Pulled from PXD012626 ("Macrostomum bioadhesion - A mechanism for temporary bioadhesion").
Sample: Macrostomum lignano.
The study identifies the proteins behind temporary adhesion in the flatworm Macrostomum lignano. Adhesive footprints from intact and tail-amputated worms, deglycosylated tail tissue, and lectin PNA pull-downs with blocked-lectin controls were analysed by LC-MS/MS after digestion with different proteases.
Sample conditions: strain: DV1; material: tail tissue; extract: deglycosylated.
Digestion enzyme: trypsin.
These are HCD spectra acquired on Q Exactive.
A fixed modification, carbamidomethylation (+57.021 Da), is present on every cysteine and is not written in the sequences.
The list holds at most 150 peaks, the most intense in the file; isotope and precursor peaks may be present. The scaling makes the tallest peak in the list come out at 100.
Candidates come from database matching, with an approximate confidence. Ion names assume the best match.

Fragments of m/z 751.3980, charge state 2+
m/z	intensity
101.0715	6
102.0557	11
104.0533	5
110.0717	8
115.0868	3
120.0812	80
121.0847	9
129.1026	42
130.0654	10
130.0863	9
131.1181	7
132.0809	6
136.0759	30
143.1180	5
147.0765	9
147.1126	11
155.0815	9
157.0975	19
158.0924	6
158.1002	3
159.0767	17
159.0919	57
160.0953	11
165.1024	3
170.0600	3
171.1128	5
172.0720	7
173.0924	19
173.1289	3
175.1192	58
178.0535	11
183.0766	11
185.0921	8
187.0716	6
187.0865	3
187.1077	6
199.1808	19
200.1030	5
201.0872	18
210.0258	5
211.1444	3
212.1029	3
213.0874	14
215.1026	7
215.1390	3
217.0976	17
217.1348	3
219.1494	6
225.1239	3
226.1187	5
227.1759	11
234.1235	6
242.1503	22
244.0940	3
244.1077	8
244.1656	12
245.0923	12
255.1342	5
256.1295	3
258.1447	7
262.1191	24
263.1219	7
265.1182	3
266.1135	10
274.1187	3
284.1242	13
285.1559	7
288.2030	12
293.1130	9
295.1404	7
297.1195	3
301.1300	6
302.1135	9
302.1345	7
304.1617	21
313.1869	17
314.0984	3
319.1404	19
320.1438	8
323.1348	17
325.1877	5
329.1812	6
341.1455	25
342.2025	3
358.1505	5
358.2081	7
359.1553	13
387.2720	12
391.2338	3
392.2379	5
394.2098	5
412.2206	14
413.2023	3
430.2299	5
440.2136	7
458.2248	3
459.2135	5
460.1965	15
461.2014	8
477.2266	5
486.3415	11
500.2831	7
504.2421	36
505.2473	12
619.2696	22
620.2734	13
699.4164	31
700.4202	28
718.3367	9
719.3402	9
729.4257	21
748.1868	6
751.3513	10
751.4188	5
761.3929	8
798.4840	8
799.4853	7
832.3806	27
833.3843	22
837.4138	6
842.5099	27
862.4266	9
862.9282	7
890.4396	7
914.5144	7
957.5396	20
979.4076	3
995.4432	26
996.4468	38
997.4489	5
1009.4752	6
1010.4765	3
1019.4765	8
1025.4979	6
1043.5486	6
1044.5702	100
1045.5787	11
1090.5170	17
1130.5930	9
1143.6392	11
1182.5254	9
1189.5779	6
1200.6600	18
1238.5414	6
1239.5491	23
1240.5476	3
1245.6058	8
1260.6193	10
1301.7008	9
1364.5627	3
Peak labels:
- y(1), 175.1192
- y(2), 288.2030
- y(3), 387.2720
- y(4), 486.3415
- y(6), 729.4257
- y(7), 842.5099
- y(8), 957.5396
- y(9), 1044.5702
- y(10), 1143.6392
- y(11), 1200.6600
- y(12), 1301.7008
- b(2), 201.0872
- b(3), 302.1345
- b(4), 359.1553
- b(5), 458.2248
- y(1)-NH3, 158.0924
- b(2)-H2O, 183.0766
- b(3)-H2O, 284.1242
- b(4)-H2O, 341.1455
- b(5)-H2O, 440.2136
- a(1), 102.0557
- a(2), 173.0924
- a(5), 430.2299
- internal TGV, 258.1447
- internal ATGV, 329.1812
- y(9) isotope, 1045.5787
Candidate: EATGVSDLNEVVIR
Match probability: 99%
Explained intensity: 26%
Residues whose order the peaks leave open: E1-A2, N9-E10